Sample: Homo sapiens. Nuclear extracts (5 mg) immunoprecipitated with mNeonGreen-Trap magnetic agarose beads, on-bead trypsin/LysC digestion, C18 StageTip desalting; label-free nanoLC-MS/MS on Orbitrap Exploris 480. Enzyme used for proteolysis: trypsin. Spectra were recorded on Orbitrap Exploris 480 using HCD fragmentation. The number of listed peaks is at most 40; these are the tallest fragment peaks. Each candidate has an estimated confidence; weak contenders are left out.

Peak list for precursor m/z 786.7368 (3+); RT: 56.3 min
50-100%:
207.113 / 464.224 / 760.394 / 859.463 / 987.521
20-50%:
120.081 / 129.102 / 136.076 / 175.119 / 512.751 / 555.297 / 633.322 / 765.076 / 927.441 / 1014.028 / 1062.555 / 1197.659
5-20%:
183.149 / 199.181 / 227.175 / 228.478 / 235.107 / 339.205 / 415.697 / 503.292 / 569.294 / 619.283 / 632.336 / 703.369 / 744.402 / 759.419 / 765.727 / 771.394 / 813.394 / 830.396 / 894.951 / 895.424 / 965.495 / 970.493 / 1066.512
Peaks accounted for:
m/z 175.119: y1 +R
m/z 503.292: y4 +LQS
m/z 632.336: y5 +E
m/z 703.369: y6 +A
m/z 760.394: y7 +G
m/z 859.463: y8 +V
m/z 987.521: y9 +Q
m/z 1197.659: y11 +PL
m/z 965.495: y18²⁺
m/z 1014.028: y19²⁺ +P
m/z 1062.555: y20²⁺ +P
m/z 235.107: b2 +SF
m/z 970.493: y9-NH3
m/z 830.396: b8-H2O
m/z 415.697: b8-H2O²⁺
m/z 207.113: a2
m/z 339.205: internal PLQ
m/z 120.081: immonium F
Proposed peptides: {"SFPPPQGHAQNPLQVGAELQSR": "firm"}
PTMs: none
Error: +0.4 ppm
Backbone bonds with an ion: 11 of 21
From protein: Myc-associated zinc finger protein (MAZ, P56270)
Location: 30-51
Observed mass: 2357.189 Da
Specificity: one end was not made by the enzyme